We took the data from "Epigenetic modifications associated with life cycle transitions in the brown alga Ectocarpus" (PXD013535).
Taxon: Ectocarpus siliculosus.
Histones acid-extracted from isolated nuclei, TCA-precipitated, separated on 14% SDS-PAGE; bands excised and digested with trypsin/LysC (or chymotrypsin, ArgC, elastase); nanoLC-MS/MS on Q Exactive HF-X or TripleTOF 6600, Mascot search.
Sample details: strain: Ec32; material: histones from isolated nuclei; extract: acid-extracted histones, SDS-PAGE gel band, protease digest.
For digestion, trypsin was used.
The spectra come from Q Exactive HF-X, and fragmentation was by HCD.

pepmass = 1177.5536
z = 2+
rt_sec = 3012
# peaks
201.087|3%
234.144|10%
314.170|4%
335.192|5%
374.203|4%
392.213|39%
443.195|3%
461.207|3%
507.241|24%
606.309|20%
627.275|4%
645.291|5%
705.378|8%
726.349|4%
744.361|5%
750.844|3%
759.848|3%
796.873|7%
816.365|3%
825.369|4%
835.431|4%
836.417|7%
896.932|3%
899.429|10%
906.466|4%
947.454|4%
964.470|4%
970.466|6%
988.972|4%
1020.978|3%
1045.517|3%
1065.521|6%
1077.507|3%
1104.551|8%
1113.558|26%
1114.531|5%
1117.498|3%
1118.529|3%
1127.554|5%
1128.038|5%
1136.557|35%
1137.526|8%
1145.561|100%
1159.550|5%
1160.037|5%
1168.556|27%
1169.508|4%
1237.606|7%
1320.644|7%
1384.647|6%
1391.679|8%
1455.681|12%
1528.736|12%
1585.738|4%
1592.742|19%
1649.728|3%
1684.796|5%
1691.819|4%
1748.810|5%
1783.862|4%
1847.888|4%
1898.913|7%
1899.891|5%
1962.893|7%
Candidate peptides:
1. EALM(ox)TTVHAM(ox)TATQMVVDGTSK (very strong, 99%)
Molecular formula: C96H164N26O36S3
Theoretical neutral mass: 2353.0964 Da
Bond coverage: 19 of 21
Protein: Glyceraldehyde-3-phosphate dehydrogenase (GAP, D7FSU9)
Location: 214-235
Species: Ectocarpus siliculosus
Precursor neutral mass: 2353.093 Da
Residues the ladder does not order: E1-A2, S21-K22
Peak labels:
ion	m/z
b(2)	201.087
y(2)	234.144
b(3)	314.170
y(3)	335.192
y(4)-18	374.203
y(4)	392.213
b(4)-18	443.195
b(4)	461.207
y(5)	507.241
y(6)	606.309
b(12)^2	645.291
y(7)	705.378
b(7)-18	744.361
b(14)-18^2	750.844
b(14)^2	759.848
y(15)^2	796.873
b(15)-18^2	816.365
b(15)^2	825.369
b(8)-64	835.431
y(8)	836.417
y(17)^2	896.932
b(8)	899.429
b(9)-64	906.466
y(18)^2	947.454
y(9)	964.470
b(9)	970.466
y(19)-64^2	988.972
y(19)^2	1020.978
y(20)-64^2	1045.517
y(10)	1065.521
y(20)^2	1077.507
b(10)	1117.498
y(11)	1136.557
p-64^2	1145.561
p-18^2	1168.556
y(12)	1237.606
y(13)-64	1320.644
y(13)	1384.647
y(14)-64	1391.679
y(14)	1455.681
y(15)-64	1528.736
b(15)-64	1585.738
y(15)	1592.742
b(15)	1649.728
b(16)-64	1684.796
y(16)	1691.819
b(16)	1748.810
b(17)-64	1783.862
b(18)	1962.893